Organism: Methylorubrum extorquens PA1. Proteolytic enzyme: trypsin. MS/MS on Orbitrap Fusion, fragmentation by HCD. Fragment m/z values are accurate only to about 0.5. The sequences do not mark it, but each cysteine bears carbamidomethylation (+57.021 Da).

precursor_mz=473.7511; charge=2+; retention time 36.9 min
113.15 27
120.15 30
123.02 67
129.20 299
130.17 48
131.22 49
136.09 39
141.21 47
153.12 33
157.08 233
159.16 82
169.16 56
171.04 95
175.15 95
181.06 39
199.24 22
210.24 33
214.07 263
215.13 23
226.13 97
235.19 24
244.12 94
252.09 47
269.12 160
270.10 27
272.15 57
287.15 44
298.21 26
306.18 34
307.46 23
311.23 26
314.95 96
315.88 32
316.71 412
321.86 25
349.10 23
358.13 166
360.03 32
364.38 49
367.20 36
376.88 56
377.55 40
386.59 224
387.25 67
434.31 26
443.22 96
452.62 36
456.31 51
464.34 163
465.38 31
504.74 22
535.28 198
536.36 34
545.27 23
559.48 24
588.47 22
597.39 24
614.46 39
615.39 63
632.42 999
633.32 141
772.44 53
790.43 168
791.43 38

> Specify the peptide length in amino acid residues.
Residue count: 9.

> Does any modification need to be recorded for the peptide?
Yes, specifically carbamylation on the N-terminus.

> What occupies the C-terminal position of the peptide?
Arginine, i.e. R.

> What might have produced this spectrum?
1) (carb)-LGTPASTTR (probable)

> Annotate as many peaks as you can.
a1 129.20; b1 157.08; y1 175.15; b2 214.07; a3 287.15; y6++ 316.71; y4 464.34; y4 isotope 465.38; y5 535.28; y5 isotope 536.36; y6-NH3 615.39; y6 632.42; y6 isotope 633.32; y8 790.43; y8 isotope 791.43

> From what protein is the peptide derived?
Serine hydroxymethyltransferase (glyA, A9VYW6), residues 375 to 383.

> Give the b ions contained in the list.
b1 and b2.

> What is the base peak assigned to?
The identity of the m/z 632.42 peak is y6: the last 6 residues (PASTTR), charge 1+.